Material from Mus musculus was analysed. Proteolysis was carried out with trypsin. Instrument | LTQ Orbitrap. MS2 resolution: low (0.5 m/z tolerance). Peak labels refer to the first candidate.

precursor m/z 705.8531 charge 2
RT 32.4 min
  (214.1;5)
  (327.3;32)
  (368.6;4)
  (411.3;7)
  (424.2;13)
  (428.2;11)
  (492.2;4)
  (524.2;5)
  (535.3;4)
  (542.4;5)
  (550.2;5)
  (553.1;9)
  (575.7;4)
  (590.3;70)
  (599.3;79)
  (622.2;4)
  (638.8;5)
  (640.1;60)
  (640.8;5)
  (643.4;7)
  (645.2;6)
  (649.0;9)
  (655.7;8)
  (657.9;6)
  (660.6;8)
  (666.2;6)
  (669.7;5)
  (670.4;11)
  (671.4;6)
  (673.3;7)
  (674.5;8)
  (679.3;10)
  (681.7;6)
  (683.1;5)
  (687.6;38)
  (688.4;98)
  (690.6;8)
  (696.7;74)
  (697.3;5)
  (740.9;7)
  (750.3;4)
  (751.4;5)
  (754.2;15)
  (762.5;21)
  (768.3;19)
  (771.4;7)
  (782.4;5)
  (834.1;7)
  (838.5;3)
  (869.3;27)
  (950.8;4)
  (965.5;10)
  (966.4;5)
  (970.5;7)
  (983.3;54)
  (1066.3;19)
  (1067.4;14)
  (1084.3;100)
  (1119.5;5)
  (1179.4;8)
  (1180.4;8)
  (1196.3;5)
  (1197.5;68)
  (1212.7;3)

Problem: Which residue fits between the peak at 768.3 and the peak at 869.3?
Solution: The spacing of 101.0 matches threonine (T), whose residue mass is 101.0.

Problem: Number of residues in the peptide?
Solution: Number of residues: 12.

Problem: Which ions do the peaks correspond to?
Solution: y9 1084.3, y10 2+ 599.3, p-H2O 2+ 696.7, y10 1197.5, y5 640.1, y8 983.3, b3 327.3, y7 869.3, y9-H2O 1066.3, y6 768.3, b7-NH3 754.2, y9-H2O isotope 1067.4, y3 424.2, b4 428.2, y8-H2O 965.5, y11 2+ 649.0, y4 553.1, y10-NH3 1180.4, y10-H2O 1179.4, b6 643.4, b4-NH3 411.3, b7 771.4, b5-H2O 524.2, b5 542.4, y6-NH3 751.4, b2 214.1, y8 2+ 492.2, y4-H2O 535.3, y5-H2O 622.2, y6-H2O 750.3

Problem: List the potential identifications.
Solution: NVLTNTQSENER[Label:13C(6)]
Confidence: firm

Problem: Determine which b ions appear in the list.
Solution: b2, b3, b4, b5, b6 and b7.

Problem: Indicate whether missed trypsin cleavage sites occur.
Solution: None were missed.

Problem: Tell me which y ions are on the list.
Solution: y3, y4, y5, y6, y7, y8, y9, y10 and y11.